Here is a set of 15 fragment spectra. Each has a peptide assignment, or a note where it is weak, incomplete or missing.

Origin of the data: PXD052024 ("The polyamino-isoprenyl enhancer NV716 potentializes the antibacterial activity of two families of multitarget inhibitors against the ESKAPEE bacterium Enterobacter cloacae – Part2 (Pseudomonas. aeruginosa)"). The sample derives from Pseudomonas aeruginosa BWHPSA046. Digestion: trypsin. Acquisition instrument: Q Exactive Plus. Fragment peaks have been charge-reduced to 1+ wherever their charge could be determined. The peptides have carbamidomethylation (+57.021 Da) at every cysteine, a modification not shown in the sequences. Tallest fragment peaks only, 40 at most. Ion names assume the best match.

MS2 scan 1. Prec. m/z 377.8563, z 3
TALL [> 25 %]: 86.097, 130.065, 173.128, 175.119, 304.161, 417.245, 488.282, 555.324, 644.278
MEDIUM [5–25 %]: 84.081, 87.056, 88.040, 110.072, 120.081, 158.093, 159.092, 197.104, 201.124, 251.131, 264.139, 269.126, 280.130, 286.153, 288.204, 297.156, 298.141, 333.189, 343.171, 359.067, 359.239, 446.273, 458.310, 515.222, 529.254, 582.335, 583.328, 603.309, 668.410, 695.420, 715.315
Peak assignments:
mz,ion
175.119,y1
304.161,y2
417.245,y3
488.282,y4
603.309,y5
343.171,b3
529.254,b4
644.278,b5
715.315,b6
158.093,y1-NH3
286.153,y2-H2O
197.104,b2-NH3
86.097,L/I immonium
88.040,D immonium
159.092,W immonium
Candidate: GREWDALER (almost certain)
Calculated monoisotopic mass: 1130.5469 Da
Precursor neutral mass: 1130.547 Da

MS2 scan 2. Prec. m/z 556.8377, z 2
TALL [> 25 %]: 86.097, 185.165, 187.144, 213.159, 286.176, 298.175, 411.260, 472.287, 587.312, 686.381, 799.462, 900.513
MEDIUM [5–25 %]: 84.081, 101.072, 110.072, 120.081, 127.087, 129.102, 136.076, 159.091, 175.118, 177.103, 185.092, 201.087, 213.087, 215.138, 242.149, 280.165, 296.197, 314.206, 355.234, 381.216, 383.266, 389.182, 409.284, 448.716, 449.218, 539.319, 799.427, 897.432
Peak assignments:
mz,ion
175.118,y1
472.287,y4
587.312,y5
686.381,y6
799.462,y7
900.513,y8
213.159,b2
314.206,b3
296.197,b3-H2O
409.284,b4-H2O
185.165,a2
185.092,internal SP
187.144,internal IT-CO
215.138,internal IT
280.165,internal SPL-H2O
298.175,internal SPL
86.097,L/I immonium
Candidate: VITIVDSPLR (almost certain)
Calculated monoisotopic mass: 1111.6601 Da
Protein's organism: Pseudomonas aeruginosa
Precursor neutral mass: 1111.661 Da

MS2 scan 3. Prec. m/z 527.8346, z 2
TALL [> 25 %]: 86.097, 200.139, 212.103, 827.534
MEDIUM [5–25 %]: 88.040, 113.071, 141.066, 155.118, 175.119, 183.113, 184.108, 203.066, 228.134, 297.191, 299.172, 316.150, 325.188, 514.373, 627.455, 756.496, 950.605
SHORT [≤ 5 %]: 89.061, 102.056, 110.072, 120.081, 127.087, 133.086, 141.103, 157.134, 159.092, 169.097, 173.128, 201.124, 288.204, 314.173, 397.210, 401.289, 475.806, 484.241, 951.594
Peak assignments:
mz,ion
175.119,y1
288.204,y2
401.289,y3
514.373,y4
627.455,y5
756.496,y6
827.534,y7
228.134,b2
299.172,b3
200.139,a2
314.173,internal IAE
86.097,L/I immonium
102.056,E immonium
Candidate: NIAELLLLR (almost certain)
Calculated monoisotopic mass: 1053.6546 Da
Precursor neutral mass: 1053.655 Da

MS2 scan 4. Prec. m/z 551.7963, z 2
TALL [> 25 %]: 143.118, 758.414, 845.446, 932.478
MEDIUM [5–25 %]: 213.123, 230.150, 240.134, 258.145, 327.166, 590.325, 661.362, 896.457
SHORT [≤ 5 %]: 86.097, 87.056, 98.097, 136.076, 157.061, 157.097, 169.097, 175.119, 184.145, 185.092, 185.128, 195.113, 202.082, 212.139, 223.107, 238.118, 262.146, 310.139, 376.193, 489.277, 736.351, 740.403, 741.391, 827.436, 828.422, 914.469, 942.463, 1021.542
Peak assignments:
mz,ion
175.119,y1
758.414,y7
845.446,y8
258.145,b2
740.403,y7-H2O
741.391,y7-NH3
827.436,y8-H2O
828.422,y8-NH3
240.134,b2-H2O
327.166,b3-H2O
230.150,a2
185.128,internal LA
86.097,L/I immonium
Candidate: KESAEQLAAR (about even); or EKSAEQLAAR (less likely)
Precursor neutral mass: 1101.578 Da

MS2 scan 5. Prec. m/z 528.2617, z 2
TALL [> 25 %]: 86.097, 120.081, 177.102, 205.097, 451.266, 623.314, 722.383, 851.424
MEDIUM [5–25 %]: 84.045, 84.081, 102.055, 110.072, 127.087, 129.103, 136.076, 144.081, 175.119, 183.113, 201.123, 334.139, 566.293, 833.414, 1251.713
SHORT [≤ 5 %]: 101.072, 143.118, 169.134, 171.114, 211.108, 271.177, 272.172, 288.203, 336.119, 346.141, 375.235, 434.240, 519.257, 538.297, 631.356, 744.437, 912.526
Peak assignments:
mz,ion
175.119,y1
288.203,y2
451.266,y3
566.293,y4
623.314,y5
722.383,y6
851.424,y7
205.097,b2
334.139,b3
271.177,y2-NH3
434.240,y3-NH3
833.414,y7-H2O
177.102,a2
519.257,precursor-H2O²⁺
336.119,internal GDY
84.045,E-H2O immonium
86.097,L/I immonium
102.055,E immonium
120.081,F immonium
136.076,Y immonium
Candidate: GFEVGDYLR (almost certain)
Calculated monoisotopic mass: 1054.5084 Da
Protein's organism: Pseudomonas aeruginosa
Precursor neutral mass: 1054.509 Da

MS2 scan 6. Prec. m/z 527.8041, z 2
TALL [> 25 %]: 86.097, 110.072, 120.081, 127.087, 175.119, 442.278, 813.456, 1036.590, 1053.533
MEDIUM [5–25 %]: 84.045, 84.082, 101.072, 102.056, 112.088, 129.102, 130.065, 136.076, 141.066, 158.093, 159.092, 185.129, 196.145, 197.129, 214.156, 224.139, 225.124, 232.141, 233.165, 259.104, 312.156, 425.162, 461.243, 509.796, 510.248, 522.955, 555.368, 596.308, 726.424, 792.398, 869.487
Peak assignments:
mz,ion
175.119,y1
232.141,y2
442.278,y4
555.368,y5
726.424,y7
813.456,y8
158.093,y1-NH3
224.139,b2-H2O
225.124,b2-NH3
312.156,b3-NH3
596.308,b6-NH3
101.072,a1
214.156,a2
259.104,internal SGN
84.045,Q-NH3 immonium
86.097,L/I immonium
112.088,R-NH3 immonium
Candidate: QLSGNLPLGR (almost certain)
Calculated monoisotopic mass: 1053.5931 Da
Precursor neutral mass: 1053.594 Da

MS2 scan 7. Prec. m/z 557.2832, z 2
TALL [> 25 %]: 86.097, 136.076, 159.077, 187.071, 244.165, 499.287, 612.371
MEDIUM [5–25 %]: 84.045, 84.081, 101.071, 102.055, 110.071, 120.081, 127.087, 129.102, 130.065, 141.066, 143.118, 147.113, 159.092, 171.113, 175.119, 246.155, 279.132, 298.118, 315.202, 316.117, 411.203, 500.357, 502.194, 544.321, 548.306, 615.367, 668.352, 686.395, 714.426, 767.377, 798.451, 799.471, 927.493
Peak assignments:
mz,ion
147.113,y1
244.165,y2
315.202,y3
499.287,y5
612.371,y6
798.451,y7
927.493,y8
187.071,b2
316.117,b3
502.194,b4
129.102,y1-H2O
159.077,a2
84.045,E-H2O immonium
84.081,K-NH3 immonium
86.097,L/I immonium
102.055,E immonium
159.092,W immonium
Candidate: GEEWLPSAPK (almost certain)
Calculated monoisotopic mass: 1112.5502 Da
Protein's organism: Pseudomonas aeruginosa
Precursor neutral mass: 1112.552 Da

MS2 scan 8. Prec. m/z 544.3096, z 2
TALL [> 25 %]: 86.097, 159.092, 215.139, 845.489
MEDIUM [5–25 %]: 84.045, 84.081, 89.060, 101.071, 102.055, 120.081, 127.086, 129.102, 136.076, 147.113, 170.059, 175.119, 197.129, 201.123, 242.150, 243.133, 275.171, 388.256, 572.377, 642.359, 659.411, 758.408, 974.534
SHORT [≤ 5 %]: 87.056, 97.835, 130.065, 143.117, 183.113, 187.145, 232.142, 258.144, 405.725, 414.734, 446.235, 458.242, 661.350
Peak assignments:
mz,ion
147.113,y1
275.171,y2
388.256,y3
572.377,y5
659.411,y6
845.489,y7
974.534,y8
243.133,b2
129.102,y1-H2O
258.144,y2-NH3
414.734,y7-NH3²⁺
215.139,a2
242.150,internal LQ
458.242,internal WSAI
84.045,E-H2O immonium
84.081,K-NH3 immonium
86.097,L/I immonium
101.071,Q immonium
102.055,E immonium
159.092,W immonium
Candidate: LEWSAILQK (almost certain)
Calculated monoisotopic mass: 1086.6073 Da
Protein's organism: Pseudomonas aeruginosa
Precursor neutral mass: 1086.605 Da

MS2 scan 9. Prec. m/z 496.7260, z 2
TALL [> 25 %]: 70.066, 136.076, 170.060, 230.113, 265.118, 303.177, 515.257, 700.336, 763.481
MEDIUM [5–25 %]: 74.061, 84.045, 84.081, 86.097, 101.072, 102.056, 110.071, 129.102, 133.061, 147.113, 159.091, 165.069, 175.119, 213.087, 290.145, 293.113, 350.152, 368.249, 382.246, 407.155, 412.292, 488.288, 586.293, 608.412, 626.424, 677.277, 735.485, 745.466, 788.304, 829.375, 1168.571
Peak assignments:
mz,ion
175.119,y1
303.177,y2
515.257,y4
586.293,y5
700.336,y6
829.375,y7
293.113,b2
407.155,b3
265.118,a2
213.087,internal PD
70.066,P immonium
84.045,E-H2O immonium
101.072,Q immonium
102.056,E immonium
136.076,Y immonium
Candidate: YENAPDQR (almost certain)
Calculated monoisotopic mass: 991.4359 Da
Protein's organism: Pseudomonas aeruginosa
Precursor neutral mass: 991.437 Da

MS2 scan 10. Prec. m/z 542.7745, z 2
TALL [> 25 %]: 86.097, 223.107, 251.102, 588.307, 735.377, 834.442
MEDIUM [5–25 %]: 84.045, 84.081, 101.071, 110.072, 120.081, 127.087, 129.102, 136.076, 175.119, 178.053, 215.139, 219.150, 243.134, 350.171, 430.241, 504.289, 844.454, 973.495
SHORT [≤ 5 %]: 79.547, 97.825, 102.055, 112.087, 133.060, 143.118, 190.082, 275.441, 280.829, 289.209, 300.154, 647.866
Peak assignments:
mz,ion
175.119,y1
430.241,y4
588.307,y6
735.377,y7
834.442,y8
251.102,b2
350.171,b3
223.107,a2
112.087,R-NH3 immonium
120.081,F immonium
136.076,Y immonium
Candidate: SYVFGTPSAR (almost certain)
Calculated monoisotopic mass: 1083.5349 Da
Precursor neutral mass: 1083.534 Da

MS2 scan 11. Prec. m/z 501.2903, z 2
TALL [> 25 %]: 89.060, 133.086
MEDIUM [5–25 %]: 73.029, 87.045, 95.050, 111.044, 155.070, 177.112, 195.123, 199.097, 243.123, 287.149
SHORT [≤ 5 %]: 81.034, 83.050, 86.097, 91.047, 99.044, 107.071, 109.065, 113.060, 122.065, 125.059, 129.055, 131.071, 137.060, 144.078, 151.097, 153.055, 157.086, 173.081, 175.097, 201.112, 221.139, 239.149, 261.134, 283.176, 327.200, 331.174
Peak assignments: none
Candidate: unidentified
Precursor neutral mass: 1000.566 Da

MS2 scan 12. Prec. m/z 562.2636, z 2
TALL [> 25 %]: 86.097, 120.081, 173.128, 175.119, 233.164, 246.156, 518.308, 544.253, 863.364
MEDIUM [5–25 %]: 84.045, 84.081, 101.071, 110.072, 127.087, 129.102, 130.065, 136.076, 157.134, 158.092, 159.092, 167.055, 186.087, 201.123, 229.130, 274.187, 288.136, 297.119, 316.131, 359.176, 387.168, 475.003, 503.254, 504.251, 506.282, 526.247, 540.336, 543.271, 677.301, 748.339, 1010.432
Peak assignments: none
Candidate: unidentified
Precursor neutral mass: 1122.513 Da

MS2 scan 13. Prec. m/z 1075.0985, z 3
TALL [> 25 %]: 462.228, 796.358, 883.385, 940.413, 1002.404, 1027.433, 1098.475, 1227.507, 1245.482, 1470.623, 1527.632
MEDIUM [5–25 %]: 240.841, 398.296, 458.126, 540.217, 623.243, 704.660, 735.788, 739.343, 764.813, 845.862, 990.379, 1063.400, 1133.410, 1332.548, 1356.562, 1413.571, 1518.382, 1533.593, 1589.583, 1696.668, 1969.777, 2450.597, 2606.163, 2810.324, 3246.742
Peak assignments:
mz,ion
462.228,y6
739.343,y9
796.358,y10
883.385,y11
940.413,y12
1027.433,y13
1098.475,y14
1227.507,y15
1356.562,y16
1413.571,y17
1470.623,y18
1527.632,y19
845.862,y20²⁺
540.217,b7
1002.404,b13
1245.482,b16
623.243,b16²⁺
1533.593,b20
1696.668,b21
1063.400,b26²⁺
Candidate: GGSGGSHGGGSGFGGESGGSYGGGEEASGSGGGYGGGSGK (highly likely)
Calculated monoisotopic mass: 3222.2743 Da
Protein's organism: Homo sapiens
Precursor neutral mass: 3222.274 Da

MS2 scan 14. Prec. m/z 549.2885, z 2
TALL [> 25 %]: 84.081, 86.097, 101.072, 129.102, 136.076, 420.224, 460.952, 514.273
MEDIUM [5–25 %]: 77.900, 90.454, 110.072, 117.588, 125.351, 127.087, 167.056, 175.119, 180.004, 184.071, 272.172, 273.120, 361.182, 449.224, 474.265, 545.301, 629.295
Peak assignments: none
Candidate: unknown
Precursor neutral mass: 1096.562 Da

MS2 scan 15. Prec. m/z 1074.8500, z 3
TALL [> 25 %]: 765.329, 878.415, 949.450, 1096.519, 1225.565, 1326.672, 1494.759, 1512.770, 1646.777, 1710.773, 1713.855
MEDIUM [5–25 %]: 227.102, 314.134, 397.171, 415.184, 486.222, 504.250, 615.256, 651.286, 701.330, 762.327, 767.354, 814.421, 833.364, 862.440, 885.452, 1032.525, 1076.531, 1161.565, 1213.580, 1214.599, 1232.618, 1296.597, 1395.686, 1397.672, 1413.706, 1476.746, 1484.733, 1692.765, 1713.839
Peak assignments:
mz,ion
504.250,y4
651.286,y5
765.329,y6
878.415,y7
949.450,y8
1096.519,y9
1225.565,y10
1296.597,y11
1710.773,y15
1213.580,b11
1326.672,b12
1413.706,b13
1512.770,b14
701.330,y6-CH4SO
814.421,y7-CH4SO
885.452,y8-CH4SO
1032.525,y9-CH4SO
1161.565,y10-CH4SO
1646.777,y15-CH4SO
1692.765,y15-H2O
1395.686,b13-H2O
1494.759,b14-H2O
227.102,internal PE
314.134,internal PES
415.184,internal PEST
486.222,internal PESTA
Candidate: ELGSFVLTHDNISVPESTAEFAINM[Oxidation]SNQR (highly likely)
Calculated monoisotopic mass: 3221.5299 Da
Protein's organism: Pseudomonas aeruginosa
Precursor neutral mass: 3221.528 Da